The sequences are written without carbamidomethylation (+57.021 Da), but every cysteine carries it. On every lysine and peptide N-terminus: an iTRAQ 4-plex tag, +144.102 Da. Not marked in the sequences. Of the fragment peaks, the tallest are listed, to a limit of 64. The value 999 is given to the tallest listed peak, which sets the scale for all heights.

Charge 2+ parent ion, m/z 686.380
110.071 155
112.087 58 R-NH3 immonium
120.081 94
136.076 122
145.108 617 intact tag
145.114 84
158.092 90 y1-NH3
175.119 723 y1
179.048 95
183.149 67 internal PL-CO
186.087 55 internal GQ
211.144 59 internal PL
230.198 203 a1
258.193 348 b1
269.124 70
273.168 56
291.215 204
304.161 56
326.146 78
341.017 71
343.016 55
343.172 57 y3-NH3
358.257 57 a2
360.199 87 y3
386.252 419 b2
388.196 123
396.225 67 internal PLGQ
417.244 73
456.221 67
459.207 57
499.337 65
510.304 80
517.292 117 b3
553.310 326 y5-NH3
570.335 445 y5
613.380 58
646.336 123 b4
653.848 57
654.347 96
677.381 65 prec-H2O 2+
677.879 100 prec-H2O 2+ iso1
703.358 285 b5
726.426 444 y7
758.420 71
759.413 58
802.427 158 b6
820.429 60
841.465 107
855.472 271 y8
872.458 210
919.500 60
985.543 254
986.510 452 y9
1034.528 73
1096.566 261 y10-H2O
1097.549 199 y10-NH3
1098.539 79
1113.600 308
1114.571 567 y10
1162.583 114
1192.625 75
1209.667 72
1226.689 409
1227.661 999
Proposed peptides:
1. LQMEGVPLGQR	high
PTMs: only the fixed ones | Calculated mass: 1370.7462 Da | Explained intensity: 59% | Bonds covered: 8 of 10 | Organism: Mus musculus | Stretches of unproven order: P7-L8, G9-Q10

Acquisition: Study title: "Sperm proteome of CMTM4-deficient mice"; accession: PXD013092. The sample originates from Mus musculus. The sample: material: sperm; itraq mix: Cmtm4 knockout and wild type. The proteins underwent trypsin digestion. Instrument for these spectra: Q Exactive.